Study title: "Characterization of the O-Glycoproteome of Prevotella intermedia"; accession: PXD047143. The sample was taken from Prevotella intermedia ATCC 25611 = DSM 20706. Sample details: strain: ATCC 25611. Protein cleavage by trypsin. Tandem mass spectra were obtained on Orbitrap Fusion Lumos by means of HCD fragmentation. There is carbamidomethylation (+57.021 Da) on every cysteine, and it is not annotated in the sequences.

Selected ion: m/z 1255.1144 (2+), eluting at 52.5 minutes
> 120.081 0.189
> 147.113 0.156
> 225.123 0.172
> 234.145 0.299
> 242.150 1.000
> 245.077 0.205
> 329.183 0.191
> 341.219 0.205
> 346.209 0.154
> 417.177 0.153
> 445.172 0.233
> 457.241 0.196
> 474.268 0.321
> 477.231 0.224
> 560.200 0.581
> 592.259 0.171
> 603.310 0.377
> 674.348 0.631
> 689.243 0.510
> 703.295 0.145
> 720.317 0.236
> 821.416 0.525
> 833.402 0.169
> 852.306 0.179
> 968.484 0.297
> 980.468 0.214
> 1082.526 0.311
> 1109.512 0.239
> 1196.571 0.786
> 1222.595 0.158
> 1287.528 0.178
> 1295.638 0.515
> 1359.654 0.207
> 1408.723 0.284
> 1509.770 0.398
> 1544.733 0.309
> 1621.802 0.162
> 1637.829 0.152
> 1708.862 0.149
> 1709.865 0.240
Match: LQVSN[Deamidated]EEAQTLVNNFFAEQQAK
P(correct): 0.90
Formula: C109H169N29O39
Error: +0.4 ppm
Explained intensity: 63%
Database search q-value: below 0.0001
Precursor neutral mass: 2508.214 Da
Explained peaks: 147.11 y1, 346.21 y3, 474.27 y4, 603.31 y5, 674.35 y6, 821.42 y7, 968.48 y8, 1082.53 y9, 1196.57 y10, 1295.64 y11, 1408.72 y12, 1509.77 y13, 1637.83 y14, 1708.86 y15, 242.15 b2, 341.22 b3, 329.18 y3-NH3, 457.24 y4-NH3, 225.12 b2-NH3, 245.08 int(N[Deamidated]E), 120.08 imm F, 1709.87 y15 isotope